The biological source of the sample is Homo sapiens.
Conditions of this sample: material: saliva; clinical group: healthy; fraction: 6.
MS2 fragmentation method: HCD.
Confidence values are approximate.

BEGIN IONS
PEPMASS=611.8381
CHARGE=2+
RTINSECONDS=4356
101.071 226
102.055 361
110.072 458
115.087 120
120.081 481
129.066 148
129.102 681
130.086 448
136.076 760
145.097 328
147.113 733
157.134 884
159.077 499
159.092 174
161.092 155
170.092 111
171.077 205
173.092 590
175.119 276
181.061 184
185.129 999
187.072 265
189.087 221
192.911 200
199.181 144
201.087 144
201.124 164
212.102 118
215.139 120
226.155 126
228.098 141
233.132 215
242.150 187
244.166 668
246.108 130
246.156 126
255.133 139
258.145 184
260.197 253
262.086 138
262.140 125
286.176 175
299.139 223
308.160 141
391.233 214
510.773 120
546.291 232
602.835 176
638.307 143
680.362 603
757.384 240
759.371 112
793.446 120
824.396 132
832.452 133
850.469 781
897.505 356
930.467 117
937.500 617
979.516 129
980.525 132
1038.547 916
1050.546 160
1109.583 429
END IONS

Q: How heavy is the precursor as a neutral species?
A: Take the m/z, subtract 1.00728, multiply what remains by 2, and you get 1221.662 Da.

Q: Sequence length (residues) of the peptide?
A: It has 12 residues.

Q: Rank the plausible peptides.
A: IATSGISTTFPK
Match confidence: near certain
Lower-ranked matches: none

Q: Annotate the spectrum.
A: b2 (185.129), y10 (1038.547), a2 (157.134), y8 (850.469), y1 (147.113), y1-H2O (129.102), y2 (244.166), y9 (937.500), y6 (680.362), internal AT (173.092), imm(F) (120.081), y1-NH3 (130.086), y11 (1109.583), internal AT-CO (145.097), y11-H2O++ (546.291), internal TS (189.087), y3 (391.233), internal TS-H2O (171.077), internal SGI (258.145), parent-H2O++ (602.835), b3 (286.176), internal IS (201.124), internal TS-CO (161.092), internal TSG-H2O (228.098), b10 isotope (980.525), internal TSG (246.108), b10 (979.516), y2-H2O (226.155), y10-H2O++ (510.773), y7 (793.446)

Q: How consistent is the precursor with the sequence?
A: +0.9 ppm, based on a calculated m/z of 611.8375.

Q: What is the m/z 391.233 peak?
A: m/z 391.233 is identified as y3, representing the last 3 residues (FPK), charge 1+.

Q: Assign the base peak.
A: The peak at m/z 185.129 comes from b2, that is, the first 2 residues (IA), charge 1+.

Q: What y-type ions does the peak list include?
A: y1, y2, y3, y6, y7, y8, y9, y10 and y11.